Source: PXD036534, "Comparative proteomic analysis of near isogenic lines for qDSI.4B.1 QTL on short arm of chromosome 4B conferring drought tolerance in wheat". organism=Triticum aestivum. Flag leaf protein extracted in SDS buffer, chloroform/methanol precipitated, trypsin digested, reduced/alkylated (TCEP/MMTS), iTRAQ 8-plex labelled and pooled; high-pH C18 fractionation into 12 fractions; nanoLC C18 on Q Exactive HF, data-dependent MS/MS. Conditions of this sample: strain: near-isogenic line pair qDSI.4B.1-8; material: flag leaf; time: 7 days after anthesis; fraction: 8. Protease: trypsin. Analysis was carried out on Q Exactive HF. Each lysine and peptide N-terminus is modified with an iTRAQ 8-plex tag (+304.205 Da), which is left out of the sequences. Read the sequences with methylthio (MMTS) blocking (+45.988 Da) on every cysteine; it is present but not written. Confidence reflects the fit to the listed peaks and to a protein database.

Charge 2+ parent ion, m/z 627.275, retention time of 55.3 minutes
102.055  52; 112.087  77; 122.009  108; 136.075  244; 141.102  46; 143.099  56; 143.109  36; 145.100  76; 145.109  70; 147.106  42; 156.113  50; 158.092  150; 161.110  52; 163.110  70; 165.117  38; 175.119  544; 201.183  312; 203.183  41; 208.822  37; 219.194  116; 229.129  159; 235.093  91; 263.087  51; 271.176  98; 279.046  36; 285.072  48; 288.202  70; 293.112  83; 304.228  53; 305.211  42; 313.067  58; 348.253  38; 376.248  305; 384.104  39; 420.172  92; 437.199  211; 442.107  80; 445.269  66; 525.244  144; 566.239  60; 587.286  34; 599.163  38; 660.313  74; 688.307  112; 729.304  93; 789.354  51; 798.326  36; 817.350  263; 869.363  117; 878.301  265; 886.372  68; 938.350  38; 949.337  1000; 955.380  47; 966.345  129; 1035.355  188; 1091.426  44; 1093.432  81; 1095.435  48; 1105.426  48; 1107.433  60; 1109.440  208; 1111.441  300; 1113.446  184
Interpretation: ACYECLR - 99%
PTMs: only the fixed ones | Formula: C44[13C]7H84N13[15N]O14S4 | Calculated monoisotopic mass: 1252.5379 Da | Matched intensity: 43% | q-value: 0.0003
Fragment ions:
175.119: y1
288.202: y2
437.199: y3
566.239: y4
729.304: y5
878.301: y6
376.248: b1
525.244: b2
688.307: b3
817.350: b4
966.345: b5
158.092: y1-NH3
271.176: y2-NH3
420.172: y3-NH3
348.253: a1
660.313: a3
789.354: a4
938.350: a5
442.107: internal-CYE
102.055: imm. E
112.087: imm. R-NH3
136.075: imm. Y
305.211: intact tag